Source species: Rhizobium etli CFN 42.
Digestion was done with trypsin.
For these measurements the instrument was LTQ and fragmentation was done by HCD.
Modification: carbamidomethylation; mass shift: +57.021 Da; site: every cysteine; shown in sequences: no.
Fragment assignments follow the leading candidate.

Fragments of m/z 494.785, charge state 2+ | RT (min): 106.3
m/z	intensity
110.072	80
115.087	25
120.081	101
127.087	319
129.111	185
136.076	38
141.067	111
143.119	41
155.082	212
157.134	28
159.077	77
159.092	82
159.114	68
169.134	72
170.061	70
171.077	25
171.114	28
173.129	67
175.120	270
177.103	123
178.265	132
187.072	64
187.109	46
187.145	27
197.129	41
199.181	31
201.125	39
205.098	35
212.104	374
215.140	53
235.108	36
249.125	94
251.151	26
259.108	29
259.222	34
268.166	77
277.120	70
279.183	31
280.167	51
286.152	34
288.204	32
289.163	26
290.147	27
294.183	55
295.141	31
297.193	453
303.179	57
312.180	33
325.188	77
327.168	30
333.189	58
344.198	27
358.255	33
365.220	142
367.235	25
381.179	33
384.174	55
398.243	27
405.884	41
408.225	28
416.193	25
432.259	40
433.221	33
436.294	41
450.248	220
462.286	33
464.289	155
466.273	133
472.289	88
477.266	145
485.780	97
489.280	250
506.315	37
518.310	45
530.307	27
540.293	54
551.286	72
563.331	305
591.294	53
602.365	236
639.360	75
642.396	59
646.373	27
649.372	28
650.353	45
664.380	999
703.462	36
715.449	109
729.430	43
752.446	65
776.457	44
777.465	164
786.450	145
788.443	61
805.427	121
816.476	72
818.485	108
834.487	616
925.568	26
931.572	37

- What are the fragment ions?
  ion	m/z
y1	175.120
y2	303.179
y3	450.248
y4	563.331
y5	664.380
y6	777.465
y7	834.487
y8++	466.273
b2	155.082
b3	212.104
b4	325.188
y2-NH3	286.152
y3-NH3	433.221
y5-H2O	646.373
y7-H2O	816.476
b5-H2O	408.225
a2	127.087
a4	297.193
p-H2O++	485.780
int GL-CO	143.119
int GL	171.114
int LT-CO	187.145
int LT-H2O	197.129
int LT	215.140
int PGL	268.166
immonium F	120.081

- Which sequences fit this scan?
  GPGLTLFQR
P(correct): 99%

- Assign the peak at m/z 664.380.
  The ion at m/z 664.380 is y5, corresponding to the last 5 residues (TLFQR), charge 1+.

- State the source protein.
  Cellulose synthase (Glycosyltransferase) protein (RHE_PE00363, Q2K103), residues 301 to 309.

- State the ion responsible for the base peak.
  m/z 664.380: y5, the last 5 residues (TLFQR), charge 1+.

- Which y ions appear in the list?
  y1, y2, y3, y4, y5, y6, y7 and y8.